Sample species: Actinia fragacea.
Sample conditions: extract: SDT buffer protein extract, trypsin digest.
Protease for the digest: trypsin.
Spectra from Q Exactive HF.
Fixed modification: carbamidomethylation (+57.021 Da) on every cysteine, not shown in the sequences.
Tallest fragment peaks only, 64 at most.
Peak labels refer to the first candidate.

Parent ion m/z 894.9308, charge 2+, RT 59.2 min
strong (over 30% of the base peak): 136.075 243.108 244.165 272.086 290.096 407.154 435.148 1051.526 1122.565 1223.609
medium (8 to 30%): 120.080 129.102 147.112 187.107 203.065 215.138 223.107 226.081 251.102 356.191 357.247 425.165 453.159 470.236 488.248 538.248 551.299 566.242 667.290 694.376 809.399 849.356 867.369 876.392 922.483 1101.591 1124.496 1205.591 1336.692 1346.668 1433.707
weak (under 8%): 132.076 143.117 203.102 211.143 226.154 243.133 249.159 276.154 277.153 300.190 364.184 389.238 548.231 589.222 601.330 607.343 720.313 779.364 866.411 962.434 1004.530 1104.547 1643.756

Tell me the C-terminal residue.
Residue: lysine (K).

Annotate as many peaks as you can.
147.112 y1 +K
244.165 y2 +P
357.247 y3 +L
607.343 y5 +SY
694.376 y6 +S
809.399 y7 +D
922.483 y8 +I
1051.526 y9 +E
1122.565 y10 +A
1223.609 y11 +T
1336.692 y12 +I
203.065 b2 +SD
290.096 b3 +S
453.159 b4 +Y
566.242 b5 +I
667.290 b6 +T
867.369 b8 +AE
129.102 y1-H2O
226.154 y2-H2O
1104.547 y10-H2O
1205.591 y11-H2O
272.086 b3-H2O
435.148 b4-H2O
548.231 b5-H2O
720.313 b7-H2O
849.356 b8-H2O
962.434 b9-H2O
425.165 a4
538.248 a5
211.143 internal LP
215.138 internal IT
223.107 internal SY-CO
243.133 internal EI
249.159 internal YI-CO
251.102 internal SY
277.153 internal YI
364.184 internal SYI
136.075 Y immonium

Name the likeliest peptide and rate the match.
SDSYITAEIDSSYLPK
Match confidence: confident
Alternative assignments: nothing close

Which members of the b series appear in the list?
b2, b3, b4, b5, b6 and b8.

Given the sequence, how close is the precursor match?
Theoretical m/z = 894.9305, thus error = +0.3 ppm.

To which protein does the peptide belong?
Scavenger receptor cysteine-rich type 1 protein M130-like (LOC116306028, A0A6P8IWY9, Actinia tenebrosa), residues 1422 to 1437.